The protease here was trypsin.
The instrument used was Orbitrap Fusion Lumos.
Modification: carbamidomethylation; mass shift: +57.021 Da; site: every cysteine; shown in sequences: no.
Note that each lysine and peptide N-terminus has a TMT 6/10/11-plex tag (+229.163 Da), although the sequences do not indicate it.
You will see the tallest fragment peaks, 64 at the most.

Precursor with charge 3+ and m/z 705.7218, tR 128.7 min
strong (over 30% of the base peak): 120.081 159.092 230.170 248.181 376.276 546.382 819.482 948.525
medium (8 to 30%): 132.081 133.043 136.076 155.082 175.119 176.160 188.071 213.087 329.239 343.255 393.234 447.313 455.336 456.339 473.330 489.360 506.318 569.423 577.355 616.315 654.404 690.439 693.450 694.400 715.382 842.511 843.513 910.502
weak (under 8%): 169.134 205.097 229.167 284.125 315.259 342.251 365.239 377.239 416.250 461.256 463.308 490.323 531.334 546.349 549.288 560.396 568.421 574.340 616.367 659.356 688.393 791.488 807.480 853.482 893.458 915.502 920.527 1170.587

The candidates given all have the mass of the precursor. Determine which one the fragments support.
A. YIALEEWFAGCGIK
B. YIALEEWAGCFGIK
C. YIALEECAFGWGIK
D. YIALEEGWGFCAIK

YIALEEWAGCFGIK, candidate B.

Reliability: 99%
Ions assigned: cleaved tag (230.170), y1 (376.276), immonium W (159.092), b6 (948.525), immonium F (120.081), y3 (546.382), b5 (819.482), immonium Y (136.076), b4 (690.439), b3 (577.355), b2 (506.318), y6 (910.502), b1 (393.234), y4 (693.450), y2 (489.360), immonium C(cam) (133.043), a6 (920.527), a1 (365.239), a5 (791.488), internal FG (205.097), y5 (853.482)